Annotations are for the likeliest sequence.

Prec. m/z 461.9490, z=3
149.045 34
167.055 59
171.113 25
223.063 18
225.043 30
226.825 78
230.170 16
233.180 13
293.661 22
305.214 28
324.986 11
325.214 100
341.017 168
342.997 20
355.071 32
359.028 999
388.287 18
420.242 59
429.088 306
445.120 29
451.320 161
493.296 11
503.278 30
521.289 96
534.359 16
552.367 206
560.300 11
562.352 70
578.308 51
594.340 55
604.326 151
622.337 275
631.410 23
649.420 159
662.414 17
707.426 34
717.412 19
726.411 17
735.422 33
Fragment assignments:
y(1) 451.320
y(2) 552.367
y(3) 649.420
y(3)(2+) 325.214
b(2) 521.289
b(3) 622.337
b(4) 735.422
y(2)-H2O 534.359
y(3)-H2O 631.410
b(2)-H2O 503.278
b(3)-H2O 604.326
b(4)-H2O 717.412
a(2) 493.296
a(3) 594.340
a(4) 707.426
cleaved tag 305.214
Peptide call: (+304.21)-SETLPTK(+304.21) (0.98)
Modifications: a TMTpro tag on the N-terminus and a TMTpro tag on K7; Chemical formula: C49[13C]14H108N10[15N]4O19; Share of listed intensity explained: 40%; Bonds covered: 5 of 6; Source protein: Tetratricopeptide repeat protein (AZI86_03880, A0A150WP58); Location: 143-149; Protein's organism: Bdellovibrio bacteriovorus; Neutral mass: 1382.825 Da; Stretches of unproven order: S1-E2

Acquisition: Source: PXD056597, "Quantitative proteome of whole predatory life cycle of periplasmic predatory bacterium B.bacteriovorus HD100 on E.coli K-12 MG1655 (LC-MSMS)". Source species: Bdellovibrio bacteriovorus HD100. Recorded for this sample: strain: HD100 and K-12 MG1655; material: cell pellet; genotype: wild type; medium: Ca/HEPES buffer. The proteins had been digested by trypsin. Data were collected on Orbitrap Fusion Lumos.